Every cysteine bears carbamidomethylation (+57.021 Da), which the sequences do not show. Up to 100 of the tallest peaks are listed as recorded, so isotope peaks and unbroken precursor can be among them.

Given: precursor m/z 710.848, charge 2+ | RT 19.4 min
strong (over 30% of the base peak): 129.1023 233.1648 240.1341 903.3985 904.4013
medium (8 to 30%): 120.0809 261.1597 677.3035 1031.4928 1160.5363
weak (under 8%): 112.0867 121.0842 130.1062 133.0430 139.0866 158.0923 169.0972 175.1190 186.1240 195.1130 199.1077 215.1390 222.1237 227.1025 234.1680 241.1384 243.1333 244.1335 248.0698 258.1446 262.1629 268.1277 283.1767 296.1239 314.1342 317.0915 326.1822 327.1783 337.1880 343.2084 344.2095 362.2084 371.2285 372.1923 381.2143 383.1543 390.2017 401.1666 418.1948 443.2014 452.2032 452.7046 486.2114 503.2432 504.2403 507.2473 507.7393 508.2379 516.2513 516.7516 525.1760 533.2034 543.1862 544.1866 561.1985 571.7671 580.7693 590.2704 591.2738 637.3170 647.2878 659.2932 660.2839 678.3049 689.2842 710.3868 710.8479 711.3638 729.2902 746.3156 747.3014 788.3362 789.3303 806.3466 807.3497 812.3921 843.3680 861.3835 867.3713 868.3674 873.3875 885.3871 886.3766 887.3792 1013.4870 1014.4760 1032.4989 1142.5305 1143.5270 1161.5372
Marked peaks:
- y1, 175.1190
- y3, 343.2084
- y4, 503.2432
- y5, 590.2704
- y6, 677.3035
- y7, 806.3466
- y8, 903.3985
- y8^2+, 452.2032
- y9, 1031.4928
- y9^2+, 516.2513
- y10, 1160.5363
- y10^2+, 580.7693
- y11^2+, 637.3170
- b2, 261.1597
- b3, 390.2017
- y1-17, 158.0923
- y3-17, 326.1822
- y4-17, 486.2114
- y6-18, 659.2932
- y7-18, 788.3362
- y8-18, 885.3871
- y8-17, 886.3766
- y8-18^2+, 443.2014
- y9-18, 1013.4870
- y9-17, 1014.4760
- y9-18^2+, 507.2473
- y9-17^2+, 507.7393
- y10-18, 1142.5305
- y10-18^2+, 571.7671
- b3-18, 372.1923
- a2, 233.1648
- a3, 362.2084
- prec^2+, 710.8479
- internal-PA, 169.0972
- internal-PE-28, 199.1077
- internal-LE-28, 215.1390
- internal-PE, 227.1025
- internal-EK-18, 240.1341
- internal-LE, 243.1333
- internal-SC, 248.0698
- internal-EK, 258.1446
- internal-PES-18, 296.1239
- internal-PES, 314.1342
- internal-LEK, 371.2285
- internal-PESS, 401.1666
- internal-PESSC, 561.1985
- immonium R-17, 112.0867
- immonium F, 120.0809
- immonium C(cam), 133.0430
- immonium F isotope, 121.0842
- a2 isotope, 234.1680
- internal-EK-18 isotope, 241.1384
- b2 isotope, 262.1629
- y3 isotope, 344.2095
- y8^2+ isotope, 452.7046
- y9-17^2+ isotope, 508.2379
- y9^2+ isotope, 516.7516
- y5 isotope, 591.2738
- y6 isotope, 678.3049
- y7 isotope, 807.3497
- y8-17 isotope, 887.3792
- y8 isotope, 904.4013
- y9 isotope, 1032.4989
- y10-18 isotope, 1143.5270
- y10 isotope, 1161.5372
ID: FLEKPESSCPAR
ID confidence: 0.99
Alternative assignments: -
Explained intensity: 85%

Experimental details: Sample conditions: run type: standard. The fragments were produced by HCD. The peptides are synthetic standards.